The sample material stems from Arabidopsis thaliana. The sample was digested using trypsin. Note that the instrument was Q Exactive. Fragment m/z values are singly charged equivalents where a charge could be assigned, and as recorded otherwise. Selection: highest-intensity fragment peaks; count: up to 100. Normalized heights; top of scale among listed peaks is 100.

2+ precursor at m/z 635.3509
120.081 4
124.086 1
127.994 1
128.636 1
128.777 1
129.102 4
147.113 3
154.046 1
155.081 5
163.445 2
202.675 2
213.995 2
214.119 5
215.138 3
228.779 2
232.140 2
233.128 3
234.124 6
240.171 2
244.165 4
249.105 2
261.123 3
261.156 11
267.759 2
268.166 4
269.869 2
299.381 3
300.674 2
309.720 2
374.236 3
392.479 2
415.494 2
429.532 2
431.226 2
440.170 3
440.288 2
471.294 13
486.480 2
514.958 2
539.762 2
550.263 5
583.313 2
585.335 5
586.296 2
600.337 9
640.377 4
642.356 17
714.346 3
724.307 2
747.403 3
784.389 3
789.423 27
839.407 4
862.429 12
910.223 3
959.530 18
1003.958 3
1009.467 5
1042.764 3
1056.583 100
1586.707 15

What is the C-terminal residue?
Residue: lysine (K).

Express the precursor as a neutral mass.
From (m/z − 1.00728) × 2 we get 1268.687 Da.

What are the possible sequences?
  VNPGLFGNPINK [secure]

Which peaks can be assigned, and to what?
immonium F 120.081
y1-H2O 129.102
y1 147.113
int. PG 155.081
b2 214.119
y2 261.156
int. PGL 268.166
y3 374.236
y4 471.294
y5 585.335
int. PGLFGN 586.296
y6 642.356
y7 789.423
y9 959.530
y10 1056.583

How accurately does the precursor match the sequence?
Compared with the calculated m/z (635.3511), the error amounts to -0.4 ppm.